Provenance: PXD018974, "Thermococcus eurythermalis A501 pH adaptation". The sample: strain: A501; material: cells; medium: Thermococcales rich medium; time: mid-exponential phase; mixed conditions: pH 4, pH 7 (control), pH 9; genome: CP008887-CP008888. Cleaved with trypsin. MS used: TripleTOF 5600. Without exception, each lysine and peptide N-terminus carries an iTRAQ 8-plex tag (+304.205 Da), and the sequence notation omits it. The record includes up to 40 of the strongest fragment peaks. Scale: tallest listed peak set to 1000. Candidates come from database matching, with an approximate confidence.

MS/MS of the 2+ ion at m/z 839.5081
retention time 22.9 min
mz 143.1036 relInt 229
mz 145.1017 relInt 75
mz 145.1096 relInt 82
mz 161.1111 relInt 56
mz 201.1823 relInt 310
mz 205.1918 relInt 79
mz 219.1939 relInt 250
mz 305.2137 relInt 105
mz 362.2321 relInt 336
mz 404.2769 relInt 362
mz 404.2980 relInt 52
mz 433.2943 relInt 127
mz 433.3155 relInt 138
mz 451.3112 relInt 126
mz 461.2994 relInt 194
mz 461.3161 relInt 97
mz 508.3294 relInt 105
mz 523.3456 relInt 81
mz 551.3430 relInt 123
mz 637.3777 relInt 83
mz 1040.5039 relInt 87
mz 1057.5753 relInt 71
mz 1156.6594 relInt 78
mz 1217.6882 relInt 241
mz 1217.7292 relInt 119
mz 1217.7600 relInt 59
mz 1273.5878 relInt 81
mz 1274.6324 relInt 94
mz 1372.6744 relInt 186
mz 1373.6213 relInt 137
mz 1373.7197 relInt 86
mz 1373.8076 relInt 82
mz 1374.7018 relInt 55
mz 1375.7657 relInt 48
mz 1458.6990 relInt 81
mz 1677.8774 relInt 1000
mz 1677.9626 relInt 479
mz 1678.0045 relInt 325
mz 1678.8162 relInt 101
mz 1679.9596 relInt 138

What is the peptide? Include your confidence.
1) GVPGEAELVAK [probable, 90%]

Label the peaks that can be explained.
305.2137 (tag ion), 362.2321 (b1), 433.3155 (a2), 451.3112 (y1), 461.2994 (b2), 1057.5753 (b8), 1156.6594 (b9), 1217.6882 (y9), 1678.0045 (precursor)

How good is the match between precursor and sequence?
Compared with the calculated m/z (839.5034), the error amounts to +5.6 ppm.